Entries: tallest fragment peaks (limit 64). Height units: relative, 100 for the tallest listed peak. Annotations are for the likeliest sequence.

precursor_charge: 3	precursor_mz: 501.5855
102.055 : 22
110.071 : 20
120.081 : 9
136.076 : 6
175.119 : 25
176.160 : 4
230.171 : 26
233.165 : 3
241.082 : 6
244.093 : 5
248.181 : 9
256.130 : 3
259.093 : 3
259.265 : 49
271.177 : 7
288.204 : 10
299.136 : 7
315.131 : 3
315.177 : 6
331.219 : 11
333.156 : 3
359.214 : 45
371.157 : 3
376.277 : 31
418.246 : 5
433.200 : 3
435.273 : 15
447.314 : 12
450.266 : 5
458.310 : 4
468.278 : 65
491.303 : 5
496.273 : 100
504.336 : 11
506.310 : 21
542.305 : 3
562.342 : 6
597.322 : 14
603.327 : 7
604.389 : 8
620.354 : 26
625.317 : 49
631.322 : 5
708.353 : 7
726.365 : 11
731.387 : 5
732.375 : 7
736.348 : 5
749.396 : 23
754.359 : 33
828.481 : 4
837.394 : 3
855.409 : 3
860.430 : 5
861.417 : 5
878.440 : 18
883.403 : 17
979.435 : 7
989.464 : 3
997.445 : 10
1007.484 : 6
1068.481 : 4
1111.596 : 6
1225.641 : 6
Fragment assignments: [(175.119, "y1"), (288.204, "y2"), (435.273, "y3"), (506.310, "y4"), (620.354, "y5"), (749.396, "y6"), (878.440, "y7"), (1007.484, "y8"), (359.214, "b1"), (496.273, "b2"), (625.317, "b3"), (754.359, "b4"), (883.403, "b5"), (997.445, "b6"), (1068.481, "b7"), (271.177, "y2-NH3"), (418.246, "y3-NH3"), (603.327, "y5-NH3"), (731.387, "y6-H2O"), (732.375, "y6-NH3"), (860.430, "y7-H2O"), (861.417, "y7-NH3"), (989.464, "y8-H2O"), (736.348, "b4-H2O"), (433.200, "b5-H2O 2+"), (979.435, "b6-H2O"), (331.219, "a1"), (468.278, "a2"), (597.322, "a3"), (726.365, "a4"), (855.409, "a5"), (241.082, "EE-H2O internal"), (244.093, "EN internal"), (259.093, "EE internal"), (315.131, "ENA internal"), (333.156, "NAF internal"), (102.055, "immonium E"), (110.071, "immonium H"), (120.081, "immonium F"), (230.171, "cleaved tag")]
Proposed peptide: [TMT6plex]-EHEEENAFLR 99%
Precursor mass error: -1.2 ppm | Intensity explained: 76% | Bonds covered: 9 of 9 | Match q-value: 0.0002 | From protein: Uncharacterized protein SufA (sufA, O32113) | Location: 21-30 | Measured neutral mass: 1501.735 Da | Order taken from the database: none

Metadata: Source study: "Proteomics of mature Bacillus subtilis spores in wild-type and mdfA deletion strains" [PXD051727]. Taxonomy: Bacillus subtilis PY79. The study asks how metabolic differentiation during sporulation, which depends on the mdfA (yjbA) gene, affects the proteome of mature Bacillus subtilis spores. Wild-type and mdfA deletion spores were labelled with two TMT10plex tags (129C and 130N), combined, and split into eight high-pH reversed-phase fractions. Sample conditions: strain: PY79; material: mature spores; extract: high pH reversed-phase peptide fraction; fraction: 1. Digest: trypsin. The peptides were measured on Orbitrap Fusion.